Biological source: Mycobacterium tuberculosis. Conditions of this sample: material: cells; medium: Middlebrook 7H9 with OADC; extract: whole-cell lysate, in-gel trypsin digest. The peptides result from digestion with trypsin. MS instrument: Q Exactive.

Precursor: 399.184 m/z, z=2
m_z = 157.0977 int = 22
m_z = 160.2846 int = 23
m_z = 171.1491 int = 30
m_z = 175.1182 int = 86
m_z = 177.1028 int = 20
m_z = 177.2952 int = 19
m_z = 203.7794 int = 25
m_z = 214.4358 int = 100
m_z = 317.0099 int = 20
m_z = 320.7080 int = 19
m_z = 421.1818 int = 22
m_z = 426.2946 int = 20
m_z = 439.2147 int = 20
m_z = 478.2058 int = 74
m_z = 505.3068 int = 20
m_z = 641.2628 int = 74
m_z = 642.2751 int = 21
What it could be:
1) GVYGMDR 0.99
Chemical formula: C33H52N10O11S
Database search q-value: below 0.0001
Observed mass: 796.353 Da
Order not shown by the fragments: G1-V2, M5-D6
Fragment ions:
| m/z | ion |
|---|---|
| 175.1182 | y(1) |
| 478.2058 | y(4) |
| 641.2628 | y(5) |
| 421.1818 | y(3) |
| 157.0977 | b(2) |